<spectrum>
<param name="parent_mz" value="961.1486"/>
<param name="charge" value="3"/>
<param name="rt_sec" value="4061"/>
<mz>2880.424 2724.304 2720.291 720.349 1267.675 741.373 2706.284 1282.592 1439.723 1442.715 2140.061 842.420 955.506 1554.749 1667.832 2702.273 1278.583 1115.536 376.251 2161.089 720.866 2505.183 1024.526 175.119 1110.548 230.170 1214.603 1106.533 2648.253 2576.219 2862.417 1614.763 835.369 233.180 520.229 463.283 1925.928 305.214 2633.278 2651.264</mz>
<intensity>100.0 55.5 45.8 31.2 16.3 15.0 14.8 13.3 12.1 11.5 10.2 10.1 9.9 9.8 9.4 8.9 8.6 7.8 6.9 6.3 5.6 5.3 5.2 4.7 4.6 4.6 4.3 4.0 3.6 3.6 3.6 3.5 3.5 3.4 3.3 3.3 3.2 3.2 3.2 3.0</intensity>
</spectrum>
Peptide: (tmtpro)-ASYDTLC(cam)VLDGDK(tmtpro)DSINC(cam)AR (0.99)
Formula: C108[13C]14H199N29[15N]4O42S2; Intensity explained: 34%; Protein: ubiquitinyl hydrolase 1 (Usp9x, A0A0G2K2C7); Taxon: Rattus norvegicus; Neutral mass: 2880.424 Da
Annotated peaks:
175.119,y(1)
520.229,y(4)
720.349,y(6)
835.369,y(7)
1267.675,y(8)
1439.723,y(10)
1554.749,y(11)
1667.832,y(12)
376.251,b(1)
463.283,b(2)
741.373,b(4)
842.420,b(5)
955.506,b(6)
1115.536,b(7)
1214.603,b(8)
1442.715,b(10)
1614.763,b(12)
305.214,tag ion

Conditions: Sample from Rattus norvegicus. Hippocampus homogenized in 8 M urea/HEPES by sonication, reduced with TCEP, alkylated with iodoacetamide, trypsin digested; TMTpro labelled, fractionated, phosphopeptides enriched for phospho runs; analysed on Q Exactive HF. Sample details: material: hippocampus; time: aged (70 weeks old at start); tmt mix: ethanol gavage and water gavage rats; fraction: 22. Protease for the digest: trypsin. Instrument | Q Exactive HF.